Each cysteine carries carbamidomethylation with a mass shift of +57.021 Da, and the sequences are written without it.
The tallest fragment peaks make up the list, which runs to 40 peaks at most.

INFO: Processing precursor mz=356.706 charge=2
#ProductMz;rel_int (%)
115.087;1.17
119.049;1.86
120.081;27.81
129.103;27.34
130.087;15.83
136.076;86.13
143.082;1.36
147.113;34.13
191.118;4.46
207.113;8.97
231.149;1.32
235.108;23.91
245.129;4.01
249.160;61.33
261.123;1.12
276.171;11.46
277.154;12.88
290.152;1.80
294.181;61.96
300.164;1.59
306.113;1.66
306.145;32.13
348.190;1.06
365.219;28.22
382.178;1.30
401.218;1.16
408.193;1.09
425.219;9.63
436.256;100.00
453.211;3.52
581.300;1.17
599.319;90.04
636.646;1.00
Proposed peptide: IYAAFK [98%]
Molecular formula: C36H53N7O8
Calculated monoisotopic mass: 711.3956 Da
Residues whose order the peaks leave open: none
Labelled peaks: 147.113 [y1] | 294.181 [y2] | 365.219 [y3] | 436.256 [y4] | 599.319 [y5] | 300.164 [y5++] | 277.154 [b2] | 348.190 [b3] | 129.103 [y1-H2O] | 130.087 [y1-NH3] | 276.171 [y2-H2O] | 401.218 [b4-H2O] | 249.160 [a2] | 115.087 [int. AA-CO] | 143.082 [int. AA] | 207.113 [int. YA-CO] | 235.108 [int. YA] | 290.152 [int. AAF] | 306.145 [int. YAA] | 453.211 [int. YAAF] | 120.081 [Imm-F] | 136.076 [Imm-Y]

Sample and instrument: The sample was prepared from Homo sapiens. Digestion protease: trypsin. Peptide fragmentation: HCD.